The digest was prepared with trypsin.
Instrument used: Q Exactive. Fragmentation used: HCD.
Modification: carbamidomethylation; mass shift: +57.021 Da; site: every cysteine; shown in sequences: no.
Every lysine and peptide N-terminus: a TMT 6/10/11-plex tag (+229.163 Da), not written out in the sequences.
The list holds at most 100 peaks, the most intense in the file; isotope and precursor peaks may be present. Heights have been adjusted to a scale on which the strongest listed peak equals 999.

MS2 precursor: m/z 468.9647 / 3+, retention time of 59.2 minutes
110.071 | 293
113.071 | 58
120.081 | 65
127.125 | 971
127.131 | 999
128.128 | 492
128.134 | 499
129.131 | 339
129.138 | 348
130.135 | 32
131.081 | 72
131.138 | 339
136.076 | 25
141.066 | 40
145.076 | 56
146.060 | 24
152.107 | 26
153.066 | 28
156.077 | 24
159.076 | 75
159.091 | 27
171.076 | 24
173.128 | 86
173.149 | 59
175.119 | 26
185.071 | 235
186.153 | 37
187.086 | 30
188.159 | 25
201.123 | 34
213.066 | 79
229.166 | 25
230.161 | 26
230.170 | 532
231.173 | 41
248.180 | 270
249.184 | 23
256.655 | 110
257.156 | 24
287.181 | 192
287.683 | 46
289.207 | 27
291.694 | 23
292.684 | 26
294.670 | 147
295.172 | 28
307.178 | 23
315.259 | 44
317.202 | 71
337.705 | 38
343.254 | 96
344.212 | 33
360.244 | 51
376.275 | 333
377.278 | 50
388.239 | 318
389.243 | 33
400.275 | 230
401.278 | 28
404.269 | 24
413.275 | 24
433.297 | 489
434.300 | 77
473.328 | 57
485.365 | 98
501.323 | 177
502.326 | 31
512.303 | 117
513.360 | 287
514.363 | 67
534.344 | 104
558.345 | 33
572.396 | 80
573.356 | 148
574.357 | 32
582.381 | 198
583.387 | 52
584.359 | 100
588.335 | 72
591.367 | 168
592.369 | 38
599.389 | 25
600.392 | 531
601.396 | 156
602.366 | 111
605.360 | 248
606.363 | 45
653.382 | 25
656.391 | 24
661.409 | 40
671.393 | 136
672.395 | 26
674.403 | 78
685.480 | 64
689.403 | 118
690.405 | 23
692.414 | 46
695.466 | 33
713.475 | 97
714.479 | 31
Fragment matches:
376.275: y1
433.297: y2
534.344: y3
591.367: y4
692.414: y5
343.254: b1
400.275: b2
513.360: b3
600.392: b4
713.475: b5
573.356: y4-H2O
287.181: y4-H2O^2
674.403: y5-H2O
337.705: y5-H2O^2
582.381: b4-H2O
695.466: b5-H2O
315.259: a1
485.365: a3
572.396: a4
685.480: a5
230.170: intact tag
127.125: tag reporter
127.131: tag reporter
128.128: tag reporter
128.134: tag reporter
129.131: tag reporter
129.138: tag reporter
130.135: tag reporter
131.138: tag reporter
231.173: intact tag 13C
287.683: y4-H2O^2 13C
377.278: y1 13C
401.278: b2 13C
434.300: y2 13C
514.363: b3 13C
574.357: y4-H2O 13C
583.387: b4-H2O 13C
592.369: y4 13C
601.396: b4 13C
714.479: b5 13C
Best match: LGLSLTGTGK
Assignment confidence: firm, 99%
Modified residues: only the fixed ones | Calculated monoisotopic mass: 1403.8754 Da | Mass error: -2.2 ppm | Share of listed intensity explained: 67% | Order taken from the database: none